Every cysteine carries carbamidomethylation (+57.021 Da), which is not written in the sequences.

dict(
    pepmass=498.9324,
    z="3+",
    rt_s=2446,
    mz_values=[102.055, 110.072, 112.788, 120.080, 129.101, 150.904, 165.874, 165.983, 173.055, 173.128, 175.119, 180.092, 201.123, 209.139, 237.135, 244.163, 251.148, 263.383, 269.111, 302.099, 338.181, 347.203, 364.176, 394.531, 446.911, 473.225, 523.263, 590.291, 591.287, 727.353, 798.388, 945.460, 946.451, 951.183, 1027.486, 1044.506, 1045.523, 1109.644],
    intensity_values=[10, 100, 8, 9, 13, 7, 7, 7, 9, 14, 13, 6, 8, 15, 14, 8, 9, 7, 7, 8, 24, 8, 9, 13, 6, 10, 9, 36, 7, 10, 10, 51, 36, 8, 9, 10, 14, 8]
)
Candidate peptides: {"ISLHVFAHNETAR": "50%", "LSLHVFAHNETAR": "50%"}
I/L variants: identical fragment masses.
Observed mass: 1493.775 Da
Identified fragments for the leading candidate: 102.055 immonium E | 110.072 immonium H | 120.080 immonium F | 173.128 a2 | 175.119 y1 | 201.123 b2 | 209.139 internal HV-CO | 237.135 internal HV | 251.148 internal LH | 338.181 internal SLH | 347.203 y3 | 364.176 y6++ | 394.531 y10+++ | 473.225 y8++ | 590.291 y5 | 591.287 y10++ | 727.353 y6 | 798.388 y7 | 945.460 y8 | 1027.486 y9-NH3 | 1044.506 y9

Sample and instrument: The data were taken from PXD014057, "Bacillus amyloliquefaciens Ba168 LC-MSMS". In terms of species, the sample is from Bacillus amyloliquefaciens. Culture supernatant proteins precipitated with ammonium sulfate, FASP digestion with trypsin, C18 desalting; nanoLC-MS/MS on C18 (60 min gradient) with Q Exactive, positive mode, data-dependent top10 HCD. Experimental condition: strain: Ba168 (CGMCC 6462); material: culture supernatant proteins; medium: inorganic nitrogen medium (glucose, ammonium sulfate); time: 72 h; extract: ammonium sulfate precipitate, tryptic digest. Digested with trypsin. Data were collected on Q Exactive.